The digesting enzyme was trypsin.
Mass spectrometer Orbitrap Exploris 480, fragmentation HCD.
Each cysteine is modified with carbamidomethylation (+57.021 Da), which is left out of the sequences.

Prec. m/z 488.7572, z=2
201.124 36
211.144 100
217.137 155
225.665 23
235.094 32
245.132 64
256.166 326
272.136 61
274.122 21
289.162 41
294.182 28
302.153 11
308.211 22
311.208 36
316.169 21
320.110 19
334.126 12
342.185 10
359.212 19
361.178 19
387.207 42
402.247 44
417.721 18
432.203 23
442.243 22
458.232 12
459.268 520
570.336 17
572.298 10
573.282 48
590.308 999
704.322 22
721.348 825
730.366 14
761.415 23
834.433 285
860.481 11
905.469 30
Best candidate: AALMMGINR
Assignment confidence: almost certain
Modified residues: none
Precursor mass error: +0.5 ppm
Intensity explained: 89%
Bond coverage: 7 of 8
Fragment assignments:
- y5, 590.31
- y6, 721.35
- y4, 459.27
- b3, 256.17
- y7, 834.43
- internal-LM-28, 217.14
- internal-LM, 245.13
- y2-17, 272.14
- y5-17, 573.28
- y3, 402.25
- b4, 387.21
- y2, 289.16
- y8, 905.47
- y6-17, 704.32
- y4-17, 442.24
- internal-ALM, 316.17
- a4, 359.21
- y6^2+, 361.18
- internal-MMG, 320.11
- y7^2+, 417.72
- internal-MGI, 302.15